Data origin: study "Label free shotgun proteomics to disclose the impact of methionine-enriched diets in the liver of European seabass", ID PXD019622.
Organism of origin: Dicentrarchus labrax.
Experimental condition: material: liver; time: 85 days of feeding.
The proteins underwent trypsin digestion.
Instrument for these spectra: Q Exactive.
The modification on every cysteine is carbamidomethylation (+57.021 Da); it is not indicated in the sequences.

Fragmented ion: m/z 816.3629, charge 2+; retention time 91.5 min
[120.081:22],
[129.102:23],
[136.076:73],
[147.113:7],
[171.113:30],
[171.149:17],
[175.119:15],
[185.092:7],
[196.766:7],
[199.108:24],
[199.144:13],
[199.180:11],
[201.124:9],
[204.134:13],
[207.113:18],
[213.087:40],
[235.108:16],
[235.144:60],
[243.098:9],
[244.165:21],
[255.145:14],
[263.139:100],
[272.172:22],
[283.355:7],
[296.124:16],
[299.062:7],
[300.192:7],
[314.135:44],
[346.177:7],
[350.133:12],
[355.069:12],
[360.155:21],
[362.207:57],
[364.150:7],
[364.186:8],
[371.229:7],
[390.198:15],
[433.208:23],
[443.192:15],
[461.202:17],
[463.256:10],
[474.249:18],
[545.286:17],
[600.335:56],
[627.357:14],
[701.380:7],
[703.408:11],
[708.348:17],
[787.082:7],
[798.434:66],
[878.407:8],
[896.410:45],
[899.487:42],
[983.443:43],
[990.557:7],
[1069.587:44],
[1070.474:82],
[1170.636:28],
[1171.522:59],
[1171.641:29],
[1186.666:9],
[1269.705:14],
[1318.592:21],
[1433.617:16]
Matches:
1) TPDFTSSGMYAAMPR (0.99)
PTMs: none
Elemental formula: C70H106N18O23S2
Theoretical neutral mass: 1630.7120 Da
Precursor error: -0.4 ppm
Observed mass: 1630.711 Da
Stretches of unproven order: T1-P2, G8-M9, A12-M13
Annotation:
[120.081:22] F immonium,
[129.102:23] ?,
[136.076:73] Y immonium,
[147.113:7] ?,
[171.113:30] a(2),
[171.149:17] ?,
[175.119:15] y(1),
[185.092:7] ?,
[196.766:7] ?,
[199.108:24] b(2),
[199.144:13] ?,
[199.180:11] ?,
[201.124:9] ?,
[204.134:13] ?,
[207.113:18] ?,
[213.087:40] ?,
[235.108:16] ?,
[235.144:60] ?,
[243.098:9] ?,
[244.165:21] ?,
[255.145:14] y(2)-NH3,
[263.139:100] ?,
[272.172:22] y(2),
[283.355:7] ?,
[296.124:16] b(3)-H2O,
[299.062:7] ?,
[300.192:7] ?,
[314.135:44] b(3),
[346.177:7] ?,
[350.133:12] ?,
[355.069:12] ?,
[360.155:21] internal-PDF,
[362.207:57] ?,
[364.150:7] internal-DFT,
[364.186:8] ?,
[371.229:7] ?,
[390.198:15] ?,
[433.208:23] a(4),
[443.192:15] b(4)-H2O,
[461.202:17] b(4),
[463.256:10] ?,
[474.249:18] y(4),
[545.286:17] y(5),
[600.335:56] ?,
[627.357:14] ?,
[701.380:7] ?,
[703.408:11] ?,
[708.348:17] y(6),
[787.082:7] ?,
[798.434:66] ?,
[878.407:8] ?,
[896.410:45] y(8),
[899.487:42] ?,
[983.443:43] y(9),
[990.557:7] ?,
[1069.587:44] ?,
[1070.474:82] y(10),
[1170.636:28] ?,
[1171.522:59] y(11),
[1171.641:29] ?,
[1186.666:9] ?,
[1269.705:14] ?,
[1318.592:21] y(12),
[1433.617:16] y(13)
Likely co-fragmented peptide: YVVVTGITPTPLGEGK (2+, m/z 815.96): 147.11 is y(1) | 204.13 is y(2) | 263.14 is b(2) | 362.21 is b(3) | 390.20 is y(4) | 600.34 is y(6) | 701.38 is y(7) | 798.43 is y(8) | 899.49 is y(9) | 1069.59 is y(11) | 1170.64 is y(12) | 1269.71 is y(13)